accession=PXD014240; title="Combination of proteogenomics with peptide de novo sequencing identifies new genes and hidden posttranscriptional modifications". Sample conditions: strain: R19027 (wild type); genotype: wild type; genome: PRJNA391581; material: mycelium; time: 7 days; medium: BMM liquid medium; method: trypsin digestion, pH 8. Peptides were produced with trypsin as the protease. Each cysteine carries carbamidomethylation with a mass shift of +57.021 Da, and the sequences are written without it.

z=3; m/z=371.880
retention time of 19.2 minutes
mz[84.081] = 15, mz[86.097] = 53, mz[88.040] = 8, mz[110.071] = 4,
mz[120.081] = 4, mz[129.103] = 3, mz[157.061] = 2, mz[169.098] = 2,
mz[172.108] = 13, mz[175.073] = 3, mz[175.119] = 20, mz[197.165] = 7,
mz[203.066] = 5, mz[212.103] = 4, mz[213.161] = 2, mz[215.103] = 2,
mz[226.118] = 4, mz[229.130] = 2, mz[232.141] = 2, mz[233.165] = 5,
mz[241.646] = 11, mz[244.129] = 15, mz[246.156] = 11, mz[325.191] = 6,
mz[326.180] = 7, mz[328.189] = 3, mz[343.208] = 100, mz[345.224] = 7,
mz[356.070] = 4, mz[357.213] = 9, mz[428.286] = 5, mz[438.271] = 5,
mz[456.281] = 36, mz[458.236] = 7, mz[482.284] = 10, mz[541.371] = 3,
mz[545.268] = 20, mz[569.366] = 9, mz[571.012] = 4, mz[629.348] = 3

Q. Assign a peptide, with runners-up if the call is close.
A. KDVLLSDPAR
Probability: 0.99

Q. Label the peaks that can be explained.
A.
y3+ 343.21
Imm-L/I 86.10
b4+ 456.28
y1+ 175.12
y5+ 545.27
Imm-K-NH3 84.08
b2+ 244.13
y3++ 172.11
y2+ 246.16
b5+ 569.37
Imm-D 88.04
y3-NH3+ 326.18
y4+ 458.24
b3-H2O+ 325.19
b4-H2O+ 438.27
int(SD) 203.07
a4+ 428.29
b2-H2O+ 226.12
a5+ 541.37
int(DVL) 328.19
int(SD-CO) 175.07
int(VL) 213.16
int(PA) 169.10
int(DV) 215.10
y2-NH3+ 229.13

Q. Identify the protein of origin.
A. Streptomycin biosynthesis protein StrI (SMACR_04219, A0A8S8ZR15), residues 391 to 400.